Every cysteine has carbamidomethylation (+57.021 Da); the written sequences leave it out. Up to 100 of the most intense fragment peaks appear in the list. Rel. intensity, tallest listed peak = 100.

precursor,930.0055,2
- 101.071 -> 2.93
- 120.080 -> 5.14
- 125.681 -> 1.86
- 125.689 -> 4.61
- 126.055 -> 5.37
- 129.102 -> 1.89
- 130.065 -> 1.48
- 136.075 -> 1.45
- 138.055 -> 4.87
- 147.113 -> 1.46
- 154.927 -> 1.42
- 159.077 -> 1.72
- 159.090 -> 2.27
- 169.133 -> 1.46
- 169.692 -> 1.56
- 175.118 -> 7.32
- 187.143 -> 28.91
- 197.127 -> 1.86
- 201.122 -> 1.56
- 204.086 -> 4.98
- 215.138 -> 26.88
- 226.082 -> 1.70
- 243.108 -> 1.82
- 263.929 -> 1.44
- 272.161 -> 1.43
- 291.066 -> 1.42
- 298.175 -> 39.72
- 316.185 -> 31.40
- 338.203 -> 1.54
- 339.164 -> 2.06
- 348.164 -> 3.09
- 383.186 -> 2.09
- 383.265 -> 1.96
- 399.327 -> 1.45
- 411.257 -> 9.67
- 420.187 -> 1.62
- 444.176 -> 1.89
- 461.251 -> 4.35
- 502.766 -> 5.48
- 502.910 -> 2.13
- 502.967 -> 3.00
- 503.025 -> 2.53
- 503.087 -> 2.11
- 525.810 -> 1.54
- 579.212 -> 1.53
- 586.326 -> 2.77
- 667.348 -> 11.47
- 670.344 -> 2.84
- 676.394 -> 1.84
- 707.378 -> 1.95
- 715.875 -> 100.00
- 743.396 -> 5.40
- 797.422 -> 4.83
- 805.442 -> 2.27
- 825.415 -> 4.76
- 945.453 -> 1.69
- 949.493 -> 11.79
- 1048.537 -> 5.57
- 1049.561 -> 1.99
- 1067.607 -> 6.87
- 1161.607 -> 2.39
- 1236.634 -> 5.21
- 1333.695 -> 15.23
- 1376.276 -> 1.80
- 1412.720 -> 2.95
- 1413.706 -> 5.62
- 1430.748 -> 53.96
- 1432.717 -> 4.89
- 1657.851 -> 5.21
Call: TITLPPSTVGSESSLTLR (confidence 99%)
Monoisotopic mass: 1858.0048 Da; Backbone bonds with an ion: 9 of 17; Peptide ends: one end was not made by the enzyme
Matched peaks: {"y1+": 175.12, "y6+": 676.39, "y7+": 805.44, "y9+": 949.49, "y12+": 1236.63, "y13+": 1333.70, "y13++": 667.35, "y14+": 1430.75, "y14++": 715.88, "b2+": 215.14, "b3+": 316.19, "y14-H2O+": 1412.72, "y14-NH3+": 1413.71, "b2-H2O+": 197.13, "b3-H2O+": 298.18, "b4-H2O+": 411.26, "a2+": 187.14, "int. TV": 201.12}

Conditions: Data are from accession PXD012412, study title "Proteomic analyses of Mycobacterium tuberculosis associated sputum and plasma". The study's record names Mycobacterium tuberculosis and Homo sapiens. The peptides result from digestion with trypsin. The instrument in this experiment was Q Exactive; ions were fragmented by HCD.